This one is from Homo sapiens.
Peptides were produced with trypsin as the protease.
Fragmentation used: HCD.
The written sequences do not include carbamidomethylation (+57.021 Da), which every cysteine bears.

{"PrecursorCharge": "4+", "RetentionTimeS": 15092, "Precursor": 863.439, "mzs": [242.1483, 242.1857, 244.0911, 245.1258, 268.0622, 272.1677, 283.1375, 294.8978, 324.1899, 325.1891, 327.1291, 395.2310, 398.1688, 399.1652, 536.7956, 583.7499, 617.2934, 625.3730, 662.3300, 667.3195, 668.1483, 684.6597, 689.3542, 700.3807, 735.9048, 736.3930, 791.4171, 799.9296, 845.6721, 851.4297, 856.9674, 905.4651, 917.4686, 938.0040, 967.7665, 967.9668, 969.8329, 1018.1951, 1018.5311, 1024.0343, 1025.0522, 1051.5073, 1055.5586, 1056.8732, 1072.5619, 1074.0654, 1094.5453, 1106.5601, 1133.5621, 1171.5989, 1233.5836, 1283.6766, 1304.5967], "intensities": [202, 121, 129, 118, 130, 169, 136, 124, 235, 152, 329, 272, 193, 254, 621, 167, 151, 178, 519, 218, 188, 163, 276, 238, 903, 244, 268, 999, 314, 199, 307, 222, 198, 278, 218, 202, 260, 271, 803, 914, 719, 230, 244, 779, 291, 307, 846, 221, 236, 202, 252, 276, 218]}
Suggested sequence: APNDFNLRDFNVGDYIQAVLDRNLAENISR as its M+1 isotope, fairly confident
Modifications: none
Monoisotopic mass: 3448.7124 Da
Matched intensity: 49%
Cleavages seen: 11 of 29
Source protein: Glycogen phosphorylase, liver form (PYGL, P06737)
Position in protein: 249-278
Protein's organism: Homo sapiens
Order not fixed by the main ion series: A1-P2, F5-N11, G13-D14, Y15-I16, V19-D21, R22-L24, A25-R30
Ions assigned:
242.1483 → int IQ
244.0911 → int EN
245.1258 → y2-NH3
283.1375 → b3
327.1291 → int PND
398.1688 → b4
536.7956 → y9^2
689.3542 → y6
700.3807 → y12^2
735.9048 → y13^2
791.4171 → y14-NH3^2
799.9296 → y14^2
938.0040 → y16^2
1018.1951 → y26^3
1018.5311 → y26^3 M+1
1024.0343 → y18^2
1055.5586 → y9-NH3
1094.5453 → y28^3
1283.6766 → y11-NH3
1304.5967 → b11